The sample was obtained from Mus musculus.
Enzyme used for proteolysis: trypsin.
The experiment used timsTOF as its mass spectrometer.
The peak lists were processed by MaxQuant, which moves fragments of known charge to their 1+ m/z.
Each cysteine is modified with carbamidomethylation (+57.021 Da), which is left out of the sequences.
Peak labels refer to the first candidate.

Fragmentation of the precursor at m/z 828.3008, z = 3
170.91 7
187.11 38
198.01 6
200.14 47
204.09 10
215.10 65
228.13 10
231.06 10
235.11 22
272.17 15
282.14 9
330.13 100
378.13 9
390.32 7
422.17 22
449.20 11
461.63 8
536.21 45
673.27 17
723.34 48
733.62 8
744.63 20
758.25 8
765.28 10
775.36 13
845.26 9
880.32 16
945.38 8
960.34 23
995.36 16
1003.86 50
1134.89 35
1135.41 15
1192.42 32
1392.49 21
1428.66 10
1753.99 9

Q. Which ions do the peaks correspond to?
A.
422.17,y3+ +CDK
536.21,y4+ +N
673.27,y5+ +H
945.38,y8+ +SGQ
1392.49,y12+
765.28,y13++ +H
880.32,y15++ +TE
960.34,y16++ +C
1003.86,y17++ +S
1134.89,y19++ +DF
1192.42,y20++ +D
215.10,b2+ +VD
330.13,b3+ +D
187.11,a2+
231.06,int DD
235.11,int FS
378.13,int DDF

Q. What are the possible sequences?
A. VDDFSCTEHDDCGSGQHNCDK
Conf.: near certain, 99%

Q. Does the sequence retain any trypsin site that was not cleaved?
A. Count: 0.

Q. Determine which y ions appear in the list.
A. y3, y4, y5, y8, y12, y13, y15, y16, y17, y19 and y20.

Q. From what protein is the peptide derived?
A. Protein kinase C-binding protein NELL1 (Nell1, Q2VWQ2), residues 469 to 489.